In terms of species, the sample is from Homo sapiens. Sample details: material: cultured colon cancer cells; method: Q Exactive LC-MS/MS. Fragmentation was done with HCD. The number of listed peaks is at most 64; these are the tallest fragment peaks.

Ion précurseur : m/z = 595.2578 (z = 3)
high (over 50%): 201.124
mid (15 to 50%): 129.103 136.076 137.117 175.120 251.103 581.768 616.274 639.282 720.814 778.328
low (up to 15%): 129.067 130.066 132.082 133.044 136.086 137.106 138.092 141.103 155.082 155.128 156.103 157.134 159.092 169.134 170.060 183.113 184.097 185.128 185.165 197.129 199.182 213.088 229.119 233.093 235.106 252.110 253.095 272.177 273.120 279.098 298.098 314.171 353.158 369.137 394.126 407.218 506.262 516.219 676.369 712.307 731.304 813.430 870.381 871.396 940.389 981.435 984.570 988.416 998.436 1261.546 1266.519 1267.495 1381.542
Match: DLDYDFQRDYYDR
Probability: 99%
Modifications: none
Molecular formula: C79H106N20O28
Theoretical neutral mass: 1782.7485 Da
Precursor mass error: +1.7 ppm
Share of listed intensity explained: 57%
Bond coverage: 7 of 12
From protein: Heterogeneous nuclear ribonucleoproteins C1/C2 (HNRNPC, P07910)
Position in protein: 123-135
Protein's organism: Homo sapiens
Precursor neutral mass: 1782.752 Da
Residues whose order the peaks leave open: D1-L2, F6-R8, Y10-D12
Annotated peaks:
* 175.120 = y1 +R
* 616.274 = y4 +YYD
* 731.304 = y5 +D
* 581.768 = y8++ +FQR
* 639.282 = y9++ +D
* 720.814 = y10++ +Y
* 778.328 = y11++ +D
* 229.119 = b2 +DL
* 273.120 = y2-NH3
* 870.381 = y6-NH3
* 998.436 = y7-NH3
* 712.307 = y10-NH3++
* 201.124 = a2
* 251.103 = internal-DY-CO
* 279.098 = internal-DY
* 394.126 = internal-DYD
* 136.076 = imm(Y)